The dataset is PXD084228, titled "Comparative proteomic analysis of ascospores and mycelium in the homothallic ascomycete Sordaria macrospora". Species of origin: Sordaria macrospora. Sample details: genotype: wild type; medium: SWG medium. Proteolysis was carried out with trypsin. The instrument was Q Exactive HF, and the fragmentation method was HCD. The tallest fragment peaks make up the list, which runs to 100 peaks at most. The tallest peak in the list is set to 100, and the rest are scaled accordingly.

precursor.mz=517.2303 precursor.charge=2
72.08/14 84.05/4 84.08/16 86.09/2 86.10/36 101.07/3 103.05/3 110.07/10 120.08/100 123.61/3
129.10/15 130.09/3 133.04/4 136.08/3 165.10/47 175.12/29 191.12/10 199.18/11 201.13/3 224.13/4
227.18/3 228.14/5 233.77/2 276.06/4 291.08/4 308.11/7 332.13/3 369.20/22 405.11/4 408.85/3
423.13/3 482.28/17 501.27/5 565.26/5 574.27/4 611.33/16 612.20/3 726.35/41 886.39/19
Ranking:
1. FC(cam)DELGHR, probability 0.99
PTMs: carbamidomethylation on C2
Precursor mass error: +1.3 ppm
Share of listed intensity explained: 64%
Cleavages seen: 6 of 7
Source protein: fumarate reductase (NADH) (SMACR_05782, A0A8S8ZKZ3)
Protein positions: 285-292
Observed mass: 1032.446 Da
Residues the ladder does not order: G6-H7
Explained peaks:
m/z 84.05: Imm-E-H2O
m/z 86.10: Imm-L/I
m/z 110.07: Imm-H
m/z 120.08: Imm-F
m/z 133.04: Imm-C(cam)
m/z 175.12: y1
m/z 276.06: internal-C(cam)D
m/z 308.11: b2
m/z 369.20: y3
m/z 405.11: internal-C(cam)DE
m/z 423.13: b3
m/z 482.28: y4
m/z 611.33: y5
m/z 726.35: y6
m/z 886.39: y7